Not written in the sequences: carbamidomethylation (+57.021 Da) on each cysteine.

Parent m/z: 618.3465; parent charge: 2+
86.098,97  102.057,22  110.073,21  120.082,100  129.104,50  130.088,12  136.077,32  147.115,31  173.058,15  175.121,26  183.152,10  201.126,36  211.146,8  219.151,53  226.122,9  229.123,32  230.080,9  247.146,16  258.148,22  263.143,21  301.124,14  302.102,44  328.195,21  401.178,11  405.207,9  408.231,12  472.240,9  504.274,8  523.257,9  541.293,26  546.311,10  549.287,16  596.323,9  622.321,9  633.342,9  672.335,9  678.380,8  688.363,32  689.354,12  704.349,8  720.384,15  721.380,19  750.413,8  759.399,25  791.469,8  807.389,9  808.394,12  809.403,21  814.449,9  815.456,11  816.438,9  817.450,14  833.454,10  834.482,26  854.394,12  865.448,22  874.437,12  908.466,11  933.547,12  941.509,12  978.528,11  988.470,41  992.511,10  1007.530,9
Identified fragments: 147.115 = y1, 408.231 = y3, 523.257 = y4, 622.321 = y5, 750.413 = y6, 865.448 = y7, 978.528 = y8, 546.311 = y9(2+), 258.148 = b3, 129.104 = y1-H2O, 130.088 = y1-NH3, 86.098 = Imm-L/I, 120.082 = Imm-F
Best candidate: SGLIDKVDNFK
Match confidence: 95%
Precursor mass error: +18.4 ppm
Explained intensity: 31%
Bonds covered: 8 of 10
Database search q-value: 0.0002
Protein match: Transmembrane protein 43 (TMEM43, Q9BTV4)
Position in protein: 194-204
Peptide ends: one end was not made by the enzyme
Stretches of unproven order: S1-G2, N9-F10

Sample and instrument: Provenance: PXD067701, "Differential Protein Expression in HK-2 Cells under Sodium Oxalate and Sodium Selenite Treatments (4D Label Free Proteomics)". Derived from Homo sapiens. Urea lysis, FASP trypsin digestion; nanoLC (EASY nLC 1200, 30 cm C18, 150 min gradient) on Q Exactive HF-X, data-dependent acquisition, HCD top 60. Sample details: strain: HK-2; material: cells; treatment: sodium oxalate. Proteolysis: trypsin. Fragmentation used: HCD.